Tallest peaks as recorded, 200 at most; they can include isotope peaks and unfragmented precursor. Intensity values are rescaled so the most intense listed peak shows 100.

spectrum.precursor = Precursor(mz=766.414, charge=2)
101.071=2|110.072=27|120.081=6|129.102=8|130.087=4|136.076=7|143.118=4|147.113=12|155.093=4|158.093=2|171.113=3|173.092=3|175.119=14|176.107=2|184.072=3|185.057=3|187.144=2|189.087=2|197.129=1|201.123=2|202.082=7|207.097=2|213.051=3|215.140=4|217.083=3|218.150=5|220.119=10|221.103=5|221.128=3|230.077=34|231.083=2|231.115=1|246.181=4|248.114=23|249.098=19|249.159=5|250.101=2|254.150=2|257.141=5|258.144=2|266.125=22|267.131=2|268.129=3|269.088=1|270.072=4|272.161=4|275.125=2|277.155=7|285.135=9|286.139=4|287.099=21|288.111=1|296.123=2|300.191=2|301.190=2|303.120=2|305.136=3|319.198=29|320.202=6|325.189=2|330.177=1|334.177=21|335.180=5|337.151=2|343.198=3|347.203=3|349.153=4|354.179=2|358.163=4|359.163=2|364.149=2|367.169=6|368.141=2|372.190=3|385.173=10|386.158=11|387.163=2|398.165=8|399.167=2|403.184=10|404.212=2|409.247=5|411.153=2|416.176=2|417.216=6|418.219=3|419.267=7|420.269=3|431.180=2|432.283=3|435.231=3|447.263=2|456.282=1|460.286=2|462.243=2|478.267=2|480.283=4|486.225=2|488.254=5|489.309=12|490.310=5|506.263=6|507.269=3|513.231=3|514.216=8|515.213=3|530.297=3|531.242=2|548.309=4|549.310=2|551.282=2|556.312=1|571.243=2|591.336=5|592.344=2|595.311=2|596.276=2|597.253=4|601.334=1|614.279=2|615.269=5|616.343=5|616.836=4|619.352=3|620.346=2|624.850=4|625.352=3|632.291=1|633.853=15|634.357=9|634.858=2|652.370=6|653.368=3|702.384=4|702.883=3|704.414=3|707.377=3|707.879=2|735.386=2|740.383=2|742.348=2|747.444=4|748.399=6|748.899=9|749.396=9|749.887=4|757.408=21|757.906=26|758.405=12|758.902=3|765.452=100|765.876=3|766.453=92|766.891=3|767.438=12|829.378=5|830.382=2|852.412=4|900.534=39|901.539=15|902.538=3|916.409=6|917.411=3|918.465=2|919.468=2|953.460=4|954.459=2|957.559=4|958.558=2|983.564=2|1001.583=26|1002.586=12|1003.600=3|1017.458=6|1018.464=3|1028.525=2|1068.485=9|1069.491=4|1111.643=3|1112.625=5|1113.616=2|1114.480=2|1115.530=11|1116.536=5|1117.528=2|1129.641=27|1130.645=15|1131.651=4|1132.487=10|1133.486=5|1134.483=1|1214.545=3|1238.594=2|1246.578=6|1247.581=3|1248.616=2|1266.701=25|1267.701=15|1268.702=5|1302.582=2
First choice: QHHQTPVIMLTAR
Reliability: near certain
Modified residues: none
Elemental formula: C66H110N22O18S
Calculated mass: 1530.8089 Da
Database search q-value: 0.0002
Peak labels:
175.119: y1
347.203: y3
460.286: y4
704.414: y6
900.534: y8
1001.583: y9
1129.641: y10
1266.701: y11
633.853: y11²⁺
702.384: y12²⁺
266.125: b2
403.184: b3
531.242: b4
632.291: b5
158.093: y1-NH3
330.177: y3-NH3
983.564: y9-H2O
1112.625: y10-NH3
624.850: y11-H2O²⁺
248.114: b2-H2O
249.098: b2-NH3
385.173: b3-H2O
386.158: b3-NH3
513.231: b4-H2O
514.216: b4-NH3
614.279: b5-H2O
615.269: b5-NH3
462.243: b8-H2O²⁺
101.071: a1
757.408: precursor-H2O²⁺
757.906: precursor-NH3²⁺
173.092: int TA
187.144: int LT-CO
197.129: int PV
215.140: int LT
275.125: int HH
417.216: int MLTA
110.072: imm(H)
250.101: b2-NH3 iso1
267.131: b2 iso1
387.163: b3-NH3 iso1
418.219: int MLTA iso1
625.352: y11-H2O²⁺ iso1
634.357: y11²⁺ iso1
634.858: y11²⁺ iso2
702.883: y12²⁺ iso1
758.405: precursor-NH3²⁺ iso1
758.902: precursor-NH3²⁺ iso2
901.539: y8 iso1
902.538: y8 iso2
1002.586: y9 iso1
1130.645: y10 iso1
1131.651: y10 iso2
1267.701: y11 iso1
1268.702: y11 iso2
Further peaks fit a co-eluting peptide: NDGLDTSSM[Oxidation]DAYVK [z=2] - y1 147.113, b2 230.077, y2 246.181, b3 287.099, y3 409.247, y4 480.283, b5 515.213, y5 595.311, y6 742.348, y7 829.378, y8 916.409, y9 1017.458, y10 1132.487, y12 1302.582

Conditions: Peptides were produced with trypsin as the protease. Recorded on Q Exactive.